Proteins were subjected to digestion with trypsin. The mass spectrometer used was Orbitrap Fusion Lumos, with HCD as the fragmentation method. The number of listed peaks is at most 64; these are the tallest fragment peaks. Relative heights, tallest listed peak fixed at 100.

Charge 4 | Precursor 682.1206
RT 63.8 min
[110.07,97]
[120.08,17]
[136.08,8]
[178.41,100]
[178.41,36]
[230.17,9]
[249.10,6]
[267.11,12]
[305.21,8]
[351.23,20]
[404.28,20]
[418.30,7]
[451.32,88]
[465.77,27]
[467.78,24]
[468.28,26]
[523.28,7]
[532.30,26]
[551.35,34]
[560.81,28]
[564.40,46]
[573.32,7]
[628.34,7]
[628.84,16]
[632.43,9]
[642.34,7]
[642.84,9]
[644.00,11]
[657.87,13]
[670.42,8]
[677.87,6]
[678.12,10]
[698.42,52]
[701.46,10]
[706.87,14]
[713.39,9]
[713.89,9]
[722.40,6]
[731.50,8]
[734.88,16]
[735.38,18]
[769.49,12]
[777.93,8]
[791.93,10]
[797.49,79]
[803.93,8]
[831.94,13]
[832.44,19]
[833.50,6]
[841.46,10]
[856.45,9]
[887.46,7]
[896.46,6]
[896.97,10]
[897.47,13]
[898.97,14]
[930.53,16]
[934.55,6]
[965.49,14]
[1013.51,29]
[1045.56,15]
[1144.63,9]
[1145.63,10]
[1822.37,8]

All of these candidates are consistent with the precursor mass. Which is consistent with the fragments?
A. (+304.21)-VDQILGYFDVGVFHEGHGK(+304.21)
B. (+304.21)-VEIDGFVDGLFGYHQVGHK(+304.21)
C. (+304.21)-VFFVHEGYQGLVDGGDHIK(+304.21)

(C)

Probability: 99%
Matched peaks: imm. H at 110.07 | y1 at 451.32 | b4 at 797.49 | b3 at 698.42 | y2 at 564.40 | b2 at 551.35 | b7²⁺ at 560.81 | y6²⁺ at 465.77 | b5²⁺ 13C at 468.28 | b6²⁺ at 532.30 | b5²⁺ at 467.78 | y3²⁺ at 351.23 | b1 at 404.28 | b12-NH3²⁺ at 832.44 | b10²⁺ 13C at 735.38 | imm. F at 120.08 | b10²⁺ at 734.88 | y6 at 930.53 | y7 at 1045.56 | y10²⁺ at 657.87 | y14²⁺ 13C2 at 897.47 | y13²⁺ at 831.94 | a4 at 769.49 | internal HE at 267.11 | y3 at 701.46 | precursor-NH3⁴⁺ 13C at 678.12 | y14²⁺ 13C at 896.97 | y8 13C at 1145.63 | y11-NH3²⁺ 13C at 713.89 | b8²⁺ 13C at 642.84 | y11-NH3²⁺ at 713.39 | y8 at 1144.63 | a3 at 670.42 | cleaved tag at 305.21 | imm. Y at 136.08 | y7²⁺ at 523.28 | b8²⁺ at 642.34 | y14-H2O²⁺ at 887.46 | y14²⁺ at 896.46 | b5 at 934.55 | precursor-NH3⁴⁺ at 677.87 | internal HE-H2O at 249.10